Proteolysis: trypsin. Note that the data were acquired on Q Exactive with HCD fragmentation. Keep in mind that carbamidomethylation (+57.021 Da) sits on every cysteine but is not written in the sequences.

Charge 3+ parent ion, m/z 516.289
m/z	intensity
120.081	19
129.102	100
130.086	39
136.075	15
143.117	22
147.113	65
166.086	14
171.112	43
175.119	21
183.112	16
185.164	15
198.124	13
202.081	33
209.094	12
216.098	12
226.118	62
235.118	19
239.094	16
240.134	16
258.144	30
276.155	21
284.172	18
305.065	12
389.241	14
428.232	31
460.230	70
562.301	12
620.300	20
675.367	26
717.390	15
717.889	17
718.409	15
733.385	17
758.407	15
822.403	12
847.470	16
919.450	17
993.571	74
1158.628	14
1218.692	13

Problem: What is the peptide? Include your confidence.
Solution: {"IGASPQPHKEILEK": "99%"}

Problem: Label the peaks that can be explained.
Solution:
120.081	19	?
129.102	100	y1-H2O
130.086	39	y1-NH3
136.075	15	?
143.117	22	a2
147.113	65	y1
166.086	14	?
171.112	43	b2
175.119	21	?
183.112	16	?
185.164	15	?
198.124	13	?
202.081	33	?
209.094	12	?
216.098	12	int GAS
226.118	62	?
235.118	19	?
239.094	16	?
240.134	16	?
258.144	30	y2-H2O
276.155	21	y2
284.172	18	?
305.065	12	?
389.241	14	y3
428.232	31	?
460.230	70	int PQPH
562.301	12	?
620.300	20	?
675.367	26	?
717.390	15	y13++
717.889	17	y13++ isotope
718.409	15	?
733.385	17	?
758.407	15	?
822.403	12	?
847.470	16	?
919.450	17	?
993.571	74	y8
1158.628	14	b11
1218.692	13	y10

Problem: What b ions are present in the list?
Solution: b2 and b11.

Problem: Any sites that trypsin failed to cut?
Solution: Total missed: 1 (after K9).

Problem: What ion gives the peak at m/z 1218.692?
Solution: Identity of m/z 1218.692: y10 - the last 10 residues (PQPHKEILEK), charge 1+.